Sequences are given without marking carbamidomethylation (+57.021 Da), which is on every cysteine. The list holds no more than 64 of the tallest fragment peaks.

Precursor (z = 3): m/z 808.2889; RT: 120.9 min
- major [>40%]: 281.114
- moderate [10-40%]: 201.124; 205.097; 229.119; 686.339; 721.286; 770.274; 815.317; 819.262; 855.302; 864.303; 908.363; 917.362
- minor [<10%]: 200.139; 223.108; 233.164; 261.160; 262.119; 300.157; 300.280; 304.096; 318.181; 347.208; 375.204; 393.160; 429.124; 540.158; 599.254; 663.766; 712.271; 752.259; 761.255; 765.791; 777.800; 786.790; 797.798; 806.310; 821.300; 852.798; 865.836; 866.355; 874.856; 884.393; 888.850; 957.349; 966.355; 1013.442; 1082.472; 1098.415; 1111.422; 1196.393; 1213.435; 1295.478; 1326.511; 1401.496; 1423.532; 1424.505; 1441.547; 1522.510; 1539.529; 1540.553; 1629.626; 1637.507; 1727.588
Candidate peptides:
* VEAKEES[+79.9663]EES[+79.9663]DEDMGFGLFD	99%
Formula: C95H141N21O47P2S
Precursor error: -1.5 ppm
Explained intensity: 61%
Bond coverage: 6 of 19
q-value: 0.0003
Order not fixed by the main ion series: V1-E2, K4-E6, S7-E9, S10-D13, M14-L18, F19-D20
Identified fragments:
* 281.114 = y2
* 229.119 = b2
* 300.157 = b3
* 686.339 = b6
* 1111.422 = b9
* 1637.507 = b13
* 819.262 = b13++
* 884.393 = b8-H3PO4
* 1013.442 = b9-H3PO4
* 1295.478 = b11-H3PO4
* 1424.505 = b12-H3PO4
* 1539.529 = b13-H3PO4
* 770.274 = b13-H3PO4++
* 1727.588 = b15-H3PO4
* 864.303 = b15-H3PO4++
* 966.355 = b17-H3PO4++
* 201.124 = a2
* 200.139 = internal AK
* 205.097 = internal GF
* 233.164 = internal LF-CO
* 261.160 = internal LF
* 262.119 = internal GFG
* 304.096 = internal DMG
* 318.181 = internal FGL
* 375.204 = internal GFGL
* 393.160 = internal MGFG

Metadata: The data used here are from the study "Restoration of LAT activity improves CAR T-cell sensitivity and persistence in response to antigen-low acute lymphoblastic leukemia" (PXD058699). The sample originates from Homo sapiens. Sample conditions: strain: Jurkat (CD22BBz CAR clone) co-incubated with NALM6; material: cells; time: 15 min co-incubation; extract: phosphopeptides (TiO2 and Fe-NTA enrichment); fraction: high pH fraction 5. Proteolytic enzyme: trypsin. Which instrument and fragmentation? Q Exactive HF-X and HCD.